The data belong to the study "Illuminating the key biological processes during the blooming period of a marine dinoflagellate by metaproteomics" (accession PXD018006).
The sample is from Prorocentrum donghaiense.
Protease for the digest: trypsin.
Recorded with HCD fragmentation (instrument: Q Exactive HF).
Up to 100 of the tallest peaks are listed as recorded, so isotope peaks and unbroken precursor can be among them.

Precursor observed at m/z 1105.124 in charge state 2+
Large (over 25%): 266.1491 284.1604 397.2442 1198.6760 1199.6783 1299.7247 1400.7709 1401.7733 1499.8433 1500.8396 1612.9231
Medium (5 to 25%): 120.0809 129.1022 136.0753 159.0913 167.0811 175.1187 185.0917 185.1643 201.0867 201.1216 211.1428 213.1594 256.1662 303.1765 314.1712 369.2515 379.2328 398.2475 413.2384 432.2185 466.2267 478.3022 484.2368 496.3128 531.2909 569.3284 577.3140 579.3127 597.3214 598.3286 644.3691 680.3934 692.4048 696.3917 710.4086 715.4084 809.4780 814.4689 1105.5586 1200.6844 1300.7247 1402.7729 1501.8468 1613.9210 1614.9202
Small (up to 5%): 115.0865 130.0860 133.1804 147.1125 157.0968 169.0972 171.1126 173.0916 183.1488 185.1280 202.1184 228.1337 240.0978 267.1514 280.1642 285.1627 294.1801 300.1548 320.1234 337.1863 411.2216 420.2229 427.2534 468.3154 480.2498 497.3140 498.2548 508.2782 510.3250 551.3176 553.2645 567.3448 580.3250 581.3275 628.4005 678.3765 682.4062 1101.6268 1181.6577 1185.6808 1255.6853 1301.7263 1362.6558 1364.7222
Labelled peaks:
m/z 175.1187: y1
m/z 303.1765: y2
m/z 432.2185: y3
m/z 531.2909: y4
m/z 644.3691: y5
m/z 715.4084: y6
m/z 814.4689: y7
m/z 1101.6268: y10
m/z 551.3176: y10++
m/z 1198.6760: y11
m/z 1299.7247: y12
m/z 1400.7709: y13
m/z 1499.8433: y14
m/z 1612.9231: y15
m/z 201.0867: b2
m/z 314.1712: b3
m/z 411.2216: b4
m/z 498.2548: b5
m/z 597.3214: b6
m/z 710.4086: b7
m/z 809.4780: b8
m/z 1181.6577: y11-NH3
m/z 480.2498: b5-H2O
m/z 579.3127: b6-H2O
m/z 692.4048: b7-H2O
m/z 173.0916: a2
m/z 569.3284: a6
m/z 157.0968: int(PS-CO)
m/z 167.0811: int(PS-H2O)
m/z 171.1126: int(VA)
m/z 183.1488: int(LP-CO)
m/z 185.0917: int(PS)
m/z 185.1280: int(AL)
m/z 185.1643: int(VL-CO)
m/z 201.1216: int(VT)
m/z 211.1428: int(LP)
m/z 213.1594: int(VL)
m/z 266.1491: int(PSV-H2O)
m/z 284.1604: int(PSV)
m/z 300.1548: int(TTP)
m/z 397.2442: int(LPSV)
m/z 413.2384: int(ALVE)
m/z 496.3128: int(PSVLV)
m/z 267.1514: int(PSV-H2O) iso1
m/z 285.1627: int(PSV) iso1
m/z 398.2475: int(LPSV) iso1
m/z 497.3140: int(PSVLV) iso1
m/z 598.3286: b6 iso1
m/z 1199.6783: y11 iso1
m/z 1200.6844: y11 iso2
m/z 1300.7247: y12 iso1
m/z 1301.7263: y12 iso2
m/z 1401.7733: y13 iso1
m/z 1402.7729: y13 iso2
m/z 1500.8396: y14 iso1
m/z 1501.8468: y14 iso2
m/z 1613.9210: y15 iso1
m/z 1614.9202: y15 iso2
Assignment: AELPSVLVTTPSSLVALVEQR (0.99)
Modified residues: none | Chemical formula: C98H169N25O32 | Theoretical neutral mass: 2208.2365 Da | Share of listed intensity explained: 80% | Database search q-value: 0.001 | Neutral mass: 2208.233 Da | Residues whose order the peaks leave open: A1-E2, S12-L14